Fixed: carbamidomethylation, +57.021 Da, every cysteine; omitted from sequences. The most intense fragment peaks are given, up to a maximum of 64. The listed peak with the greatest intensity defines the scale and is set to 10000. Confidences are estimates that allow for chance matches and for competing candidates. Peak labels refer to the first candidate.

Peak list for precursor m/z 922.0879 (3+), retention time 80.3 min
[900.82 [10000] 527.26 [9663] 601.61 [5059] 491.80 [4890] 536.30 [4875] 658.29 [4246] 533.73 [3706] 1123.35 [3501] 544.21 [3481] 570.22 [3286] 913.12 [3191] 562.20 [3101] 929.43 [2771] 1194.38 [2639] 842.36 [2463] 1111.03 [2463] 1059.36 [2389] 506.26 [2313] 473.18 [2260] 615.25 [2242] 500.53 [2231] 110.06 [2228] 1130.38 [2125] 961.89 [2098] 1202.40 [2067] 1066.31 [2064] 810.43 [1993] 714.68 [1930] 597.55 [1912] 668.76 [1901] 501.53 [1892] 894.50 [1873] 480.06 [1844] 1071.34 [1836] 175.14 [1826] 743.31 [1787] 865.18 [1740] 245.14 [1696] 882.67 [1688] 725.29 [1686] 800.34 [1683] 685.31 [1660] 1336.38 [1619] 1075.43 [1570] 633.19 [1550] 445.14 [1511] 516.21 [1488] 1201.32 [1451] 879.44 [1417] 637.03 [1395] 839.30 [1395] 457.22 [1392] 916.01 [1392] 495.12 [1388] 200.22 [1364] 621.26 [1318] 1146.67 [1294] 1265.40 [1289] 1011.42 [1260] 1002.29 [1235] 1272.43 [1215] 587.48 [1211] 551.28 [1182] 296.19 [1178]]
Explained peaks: 175.14 y1 +R; 570.22 y4 +FM(ox)T; 685.31 y5 +D; 800.34 y6 +D; 929.43 y7 +E; 1066.31 y8 +H; 533.73 y8++; 1123.35 y9 +G; 562.20 y9++; 1194.38 y10 +A; 1265.40 y11 +A; 633.19 y11++; 1336.38 y12 +A; 961.89 y18++; 1011.42 y19++ +V; 1075.43 y20++ +Q; 1111.03 y21++ +A; 1146.67 y22++ +A; 810.43 y23+++ +H; 473.18 b4; 544.21 b5 +A; 615.25 b6 +A; 743.31 b7 +Q; 842.36 b8 +V; 457.22 b9++ +A; 1071.34 b11 +SA; 536.30 b11++; 1202.40 b12 +M; 601.61 b12++; 658.29 b13++ +I; 714.68 b14++ +L; 445.14 a4; 668.76 y12++ or y19-H2O+++; 725.29 y13++ or b7-H2O; 916.01 prec-H2O+++; 110.06 immonium H
Proposed peptides:
1. TM(ox)SHAAQVASAMILAAAGHEDDFM(ox)TR (99%)
Chemical formula: C114H182N34O40S3
Calculated mass: 2763.2415 Da
Explained intensity: 56%
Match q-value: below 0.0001

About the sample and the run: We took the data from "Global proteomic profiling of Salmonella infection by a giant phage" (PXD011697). The specimen is from Salmonella phage SPN3US. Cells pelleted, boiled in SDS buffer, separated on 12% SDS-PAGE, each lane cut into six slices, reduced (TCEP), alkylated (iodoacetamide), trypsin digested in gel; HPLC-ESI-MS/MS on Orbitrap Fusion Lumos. Sample conditions: material: cells; medium: M9CA medium with glucose. Proteolytic enzyme: trypsin. The instrument was Orbitrap Fusion Lumos. MS2 resolution: low (0.5 m/z tolerance).